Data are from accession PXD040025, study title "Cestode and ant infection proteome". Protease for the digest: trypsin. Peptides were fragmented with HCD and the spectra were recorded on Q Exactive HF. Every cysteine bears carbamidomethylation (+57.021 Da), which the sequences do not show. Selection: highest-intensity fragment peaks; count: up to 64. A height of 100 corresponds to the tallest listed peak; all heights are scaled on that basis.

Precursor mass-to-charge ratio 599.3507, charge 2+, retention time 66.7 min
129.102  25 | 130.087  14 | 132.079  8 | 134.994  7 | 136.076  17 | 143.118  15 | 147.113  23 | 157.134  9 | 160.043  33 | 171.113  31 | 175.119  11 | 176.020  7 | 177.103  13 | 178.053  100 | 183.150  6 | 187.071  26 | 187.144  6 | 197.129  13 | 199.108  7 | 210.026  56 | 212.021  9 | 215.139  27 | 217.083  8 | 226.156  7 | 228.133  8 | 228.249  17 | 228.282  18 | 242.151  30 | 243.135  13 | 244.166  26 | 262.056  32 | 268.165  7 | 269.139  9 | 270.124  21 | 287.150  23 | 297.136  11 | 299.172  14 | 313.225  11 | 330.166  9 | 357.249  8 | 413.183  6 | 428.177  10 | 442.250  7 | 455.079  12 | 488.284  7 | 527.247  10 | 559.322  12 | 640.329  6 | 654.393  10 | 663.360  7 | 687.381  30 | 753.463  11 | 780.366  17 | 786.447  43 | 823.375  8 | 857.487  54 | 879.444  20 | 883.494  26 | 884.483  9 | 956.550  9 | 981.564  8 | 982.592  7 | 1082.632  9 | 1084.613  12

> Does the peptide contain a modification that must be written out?
No, none to report.

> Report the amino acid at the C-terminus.
Residue: arginine (R).

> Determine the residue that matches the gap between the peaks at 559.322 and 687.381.
Observed difference: 128.059. Matching residue: glutamine (Q). Residue mass: 128.059.

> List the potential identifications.
LGAVAVQAAIER
Estimated probability: 99%

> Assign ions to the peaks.
175.12 (y1); 488.28 (y4); 559.32 (y5); 687.38 (y6); 786.45 (y7); 857.49 (y8); 956.55 (y9); 1084.61 (y11); 171.11 (b2); 242.15 (b3); 143.12 (a2); 228.13 (internal-GAV); 299.17 (internal-AVQ)